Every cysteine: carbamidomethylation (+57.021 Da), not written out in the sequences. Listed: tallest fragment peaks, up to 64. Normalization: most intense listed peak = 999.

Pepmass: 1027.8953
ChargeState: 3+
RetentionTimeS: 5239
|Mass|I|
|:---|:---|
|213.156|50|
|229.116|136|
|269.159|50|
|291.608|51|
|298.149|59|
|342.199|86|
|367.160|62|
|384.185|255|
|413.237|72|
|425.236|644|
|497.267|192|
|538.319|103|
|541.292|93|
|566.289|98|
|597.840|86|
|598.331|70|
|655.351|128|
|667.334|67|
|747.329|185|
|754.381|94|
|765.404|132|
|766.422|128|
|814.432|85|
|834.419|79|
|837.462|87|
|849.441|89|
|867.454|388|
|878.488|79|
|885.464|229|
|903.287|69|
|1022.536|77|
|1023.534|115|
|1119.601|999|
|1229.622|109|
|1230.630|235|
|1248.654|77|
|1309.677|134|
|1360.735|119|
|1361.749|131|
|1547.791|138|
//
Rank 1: [Carbamyl]-DPKISTSLPVLDLIDAIQPGSINYDLLK
Estimated confidence: speculative, 35%
Runners-up: anything else (fair, 65%)
Annotated peaks:
y6	765.404
y7	878.488
y9	1022.536
y10	1119.601
y12	1360.735
b3	384.185
b4	497.267
b8	885.464
b10(2+)	541.292
b11(2+)	597.840
b12	1309.677
b12(2+)	655.351
y11-H2O	1229.622
y11-NH3	1230.630
b3-NH3	367.160
b5-H2O	566.289
b6-H2O	667.334
b7-H2O	754.381
b8-H2O	867.454
internal-VL	213.156
internal-LD	229.116
internal-LDL	342.199
internal-LIDA	413.237
internal-PVLD	425.236
internal-PVLDL	538.319
y12 M+1	1361.749

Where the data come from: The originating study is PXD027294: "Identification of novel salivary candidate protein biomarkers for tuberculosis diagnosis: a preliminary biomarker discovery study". Sample organism: Homo sapiens. The sample was digested using trypsin. Acquired on Q Exactive with HCD.